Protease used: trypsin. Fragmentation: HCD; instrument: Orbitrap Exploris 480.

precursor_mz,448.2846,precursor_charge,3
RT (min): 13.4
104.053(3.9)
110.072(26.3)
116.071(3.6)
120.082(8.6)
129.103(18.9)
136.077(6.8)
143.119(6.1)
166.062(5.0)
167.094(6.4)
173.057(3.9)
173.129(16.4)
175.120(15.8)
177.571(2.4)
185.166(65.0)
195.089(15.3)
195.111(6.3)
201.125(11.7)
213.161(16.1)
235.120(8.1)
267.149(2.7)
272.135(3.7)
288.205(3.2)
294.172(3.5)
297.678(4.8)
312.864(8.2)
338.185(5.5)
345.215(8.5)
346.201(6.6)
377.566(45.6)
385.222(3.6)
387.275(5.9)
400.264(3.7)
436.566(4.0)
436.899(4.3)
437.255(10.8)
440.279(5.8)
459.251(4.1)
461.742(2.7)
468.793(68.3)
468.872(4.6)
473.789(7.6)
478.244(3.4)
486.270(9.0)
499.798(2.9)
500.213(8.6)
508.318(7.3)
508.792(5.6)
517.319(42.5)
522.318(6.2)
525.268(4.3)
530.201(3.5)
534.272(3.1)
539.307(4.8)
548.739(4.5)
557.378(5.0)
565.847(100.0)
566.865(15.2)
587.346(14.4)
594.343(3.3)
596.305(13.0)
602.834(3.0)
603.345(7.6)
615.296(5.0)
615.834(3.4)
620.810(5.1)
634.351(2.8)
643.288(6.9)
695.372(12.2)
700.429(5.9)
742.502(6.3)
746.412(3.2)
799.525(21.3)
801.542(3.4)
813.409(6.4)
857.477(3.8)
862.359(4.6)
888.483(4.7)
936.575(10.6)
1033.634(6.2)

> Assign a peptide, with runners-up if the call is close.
{"LVPPHGGKGLVIR": "99%"}

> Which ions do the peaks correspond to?
110.072: immonium H | 167.094: int HG-CO | 175.120: y1 | 185.166: a2 | 195.089: int HG | 213.161: b2 | 235.120: int PH | 288.205: y2 | 345.215: y10(3+) | 377.566: y11(3+) | 385.222: b8-NH3(2+) | 387.275: y3 | 400.264: y8(2+) | 468.793: y9(2+) | 517.319: y10(2+) | 557.378: y5 | 565.847: y11(2+) | 742.502: y7 | 799.525: y8 | 936.575: y9 | 1033.634: y10